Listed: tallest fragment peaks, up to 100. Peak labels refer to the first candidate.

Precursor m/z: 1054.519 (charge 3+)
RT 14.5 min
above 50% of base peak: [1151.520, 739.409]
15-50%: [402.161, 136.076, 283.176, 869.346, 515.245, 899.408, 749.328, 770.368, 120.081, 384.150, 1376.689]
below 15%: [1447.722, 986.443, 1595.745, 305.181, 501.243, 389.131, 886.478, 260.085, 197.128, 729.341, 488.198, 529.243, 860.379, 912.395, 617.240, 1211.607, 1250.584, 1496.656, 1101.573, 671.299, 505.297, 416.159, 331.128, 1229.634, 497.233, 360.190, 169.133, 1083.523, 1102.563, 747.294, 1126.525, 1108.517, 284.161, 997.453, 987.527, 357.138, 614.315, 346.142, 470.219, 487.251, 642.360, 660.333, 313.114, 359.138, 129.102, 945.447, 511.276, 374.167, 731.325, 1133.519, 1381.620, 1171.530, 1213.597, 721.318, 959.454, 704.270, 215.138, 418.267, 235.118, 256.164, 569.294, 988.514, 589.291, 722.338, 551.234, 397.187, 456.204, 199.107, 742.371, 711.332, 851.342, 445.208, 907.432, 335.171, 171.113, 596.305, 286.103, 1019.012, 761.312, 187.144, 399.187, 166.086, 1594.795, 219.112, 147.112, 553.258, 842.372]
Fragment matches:
120.081,immonium F
129.102,y1-H2O
136.076,immonium Y
147.112,y1
187.144,a2
197.128,b2-H2O
215.138,b2
284.161,internal-PVS
305.181,y3
359.138,internal-PTC[Carbamidomethyl]
360.190,b3-H2O
416.159,internal-PTC[Carbamidomethyl]G
418.267,y4
505.297,y5
529.243,internal-PTC[Carbamidomethyl]GI
642.360,y6
739.409,y7
886.478,y8
945.447,b9-H2O
987.527,y9
1101.573,y10
1108.517,b10-H2O
1126.525,b10
1211.607,y11-H2O
1213.597,y23(2+)
1229.634,y11
1376.689,y12
1447.722,y13
1594.795,y14
Plausible peptides:
1. LTYPTC[Carbamidomethyl]GIGYPVSSAFAFQNTFPHSISAK	99%
Modifications: carbamidomethylation on C6
Explained intensity: 31%
Bond coverage: 16 of 28
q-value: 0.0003
Neutral mass: 3160.535 Da
Residues the ladder does not order: L1-T2, Y3-C6, G7-Y10, P11-A15, S27-A28

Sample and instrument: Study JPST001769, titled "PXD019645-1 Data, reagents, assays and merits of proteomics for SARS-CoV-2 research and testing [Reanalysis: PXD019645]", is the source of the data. Proteins were subjected to digestion with trypsin. Spectra from Orbitrap Fusion Lumos.